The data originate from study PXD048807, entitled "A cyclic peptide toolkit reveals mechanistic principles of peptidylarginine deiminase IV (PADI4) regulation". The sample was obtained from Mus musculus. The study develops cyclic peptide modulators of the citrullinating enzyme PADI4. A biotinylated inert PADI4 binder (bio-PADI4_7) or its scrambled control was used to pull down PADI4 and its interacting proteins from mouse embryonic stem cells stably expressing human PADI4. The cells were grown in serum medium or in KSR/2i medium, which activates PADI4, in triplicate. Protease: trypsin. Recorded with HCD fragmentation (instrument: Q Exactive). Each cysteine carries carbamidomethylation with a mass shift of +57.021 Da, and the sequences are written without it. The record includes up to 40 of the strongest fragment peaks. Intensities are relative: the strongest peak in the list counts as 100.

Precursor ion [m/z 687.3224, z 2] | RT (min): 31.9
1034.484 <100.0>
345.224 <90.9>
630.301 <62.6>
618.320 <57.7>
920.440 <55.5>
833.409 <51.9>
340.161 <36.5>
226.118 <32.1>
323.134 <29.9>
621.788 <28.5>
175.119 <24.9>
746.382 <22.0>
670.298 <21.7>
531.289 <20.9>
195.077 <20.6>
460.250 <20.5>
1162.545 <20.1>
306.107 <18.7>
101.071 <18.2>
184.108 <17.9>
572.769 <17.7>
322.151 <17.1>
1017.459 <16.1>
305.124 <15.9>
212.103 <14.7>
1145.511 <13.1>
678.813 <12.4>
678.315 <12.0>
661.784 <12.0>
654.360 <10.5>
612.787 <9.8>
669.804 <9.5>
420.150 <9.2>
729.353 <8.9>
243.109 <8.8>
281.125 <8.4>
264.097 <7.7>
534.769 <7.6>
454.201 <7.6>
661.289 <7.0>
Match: NPQNSSQSADGLR [near certain]
Modified residues: none; Precursor mass error: -2.1 ppm; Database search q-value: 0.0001; Source protein: Splicing factor U2AF 35 kDa subunit (U2af1, Q9D883); Observed mass: 1372.630 Da; Residues the ladder does not order: G11-L12
Matched peaks: 101.07 (imm Q); 175.12 (y(1)); 184.11 (a(2)); 195.08 (b(2)-NH3); 212.10 (b(2)); 226.12 (PQ internal); 243.11 (QN internal); 322.15 (b(3)-H2O); 323.13 (b(3)-NH3); 340.16 (b(3)); 345.22 (y(3)); 454.20 (b(4)); 460.25 (y(4)); 531.29 (y(5)); 572.77 (y(11)-H2O++); 618.32 (y(6)); 621.79 (y(12)-NH3++); 630.30 (y(12)++); 678.32 (p-H2O++); 678.81 (p-NH3++); 729.35 (y(7)-NH3); 746.38 (y(7)); 833.41 (y(8)); 920.44 (y(9)); 1017.46 (y(10)-NH3); 1034.48 (y(10)); 1145.51 (y(11)-NH3); 1162.55 (y(11))